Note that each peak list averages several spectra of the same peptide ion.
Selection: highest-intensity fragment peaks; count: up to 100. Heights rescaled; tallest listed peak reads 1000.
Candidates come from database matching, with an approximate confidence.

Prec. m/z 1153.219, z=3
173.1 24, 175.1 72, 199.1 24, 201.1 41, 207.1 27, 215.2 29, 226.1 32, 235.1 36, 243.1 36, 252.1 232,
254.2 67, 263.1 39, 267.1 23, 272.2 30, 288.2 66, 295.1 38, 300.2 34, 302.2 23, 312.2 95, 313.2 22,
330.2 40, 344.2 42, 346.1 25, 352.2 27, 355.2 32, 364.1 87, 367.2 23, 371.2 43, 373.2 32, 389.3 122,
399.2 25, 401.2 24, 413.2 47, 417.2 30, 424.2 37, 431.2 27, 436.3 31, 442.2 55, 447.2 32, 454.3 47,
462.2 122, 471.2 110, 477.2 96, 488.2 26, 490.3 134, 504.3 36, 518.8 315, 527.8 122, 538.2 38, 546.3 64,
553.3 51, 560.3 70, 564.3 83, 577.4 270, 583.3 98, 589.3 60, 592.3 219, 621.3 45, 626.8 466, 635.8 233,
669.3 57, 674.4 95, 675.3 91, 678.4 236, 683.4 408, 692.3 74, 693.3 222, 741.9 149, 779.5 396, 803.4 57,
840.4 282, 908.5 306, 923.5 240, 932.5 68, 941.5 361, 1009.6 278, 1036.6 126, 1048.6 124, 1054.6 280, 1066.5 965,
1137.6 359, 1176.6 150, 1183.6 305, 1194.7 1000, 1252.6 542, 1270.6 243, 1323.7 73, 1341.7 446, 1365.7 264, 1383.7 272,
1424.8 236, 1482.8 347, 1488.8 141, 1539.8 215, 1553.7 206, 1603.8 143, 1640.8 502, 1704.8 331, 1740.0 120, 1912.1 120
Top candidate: HNPQSEFTLESLVATVTDM[Oxidation]FGAGTETTSTTLR (confident)
Cleavages seen: 27 of 31; Source protein: Cytochrome P450 2C11 (Cyp2c11, P08683); Location: 276-307
Annotation: y1 (175.1) | b2-NH3 (235.1) | b2 (252.1) | y2 (288.2) | y3-H2O (371.2) | y3 (389.3) | b8++ (471.2) | b4 (477.2) | y4 (490.3) | b9++ (527.8) | b5-H2O (546.3) | b5 (564.3) | y5 (577.4) | b10++ (592.3) | b11++ (635.8) | y6 (678.4) | b12++ (692.3) | b6 (693.3) | b13++ (741.9) | y7 (779.5) | b7 (840.4) | y8 (908.5) | b8-H2O (923.5) | b8 (941.5) | y9 (1009.6) | b9-H2O (1036.6) | y10-H2O (1048.6) | b9 (1054.6) | y10 (1066.5) | y11 (1137.6) | y12-H2O (1176.6) | b10 (1183.6) | y12 (1194.7) | b11-H2O (1252.6) | b11 (1270.6) | y13-H2O (1323.7) | y13 (1341.7) | b12-H2O (1365.7) | b12 (1383.7) | b13 (1482.8) | y14 (1488.8) | b14 (1553.7) | y15 or y30++ (1603.8) | y16 (1704.8)

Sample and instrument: Sample from Rattus norvegicus. Tandem mass spectra were obtained by CID. Expect fragment mass errors of up to 0.5 m/z.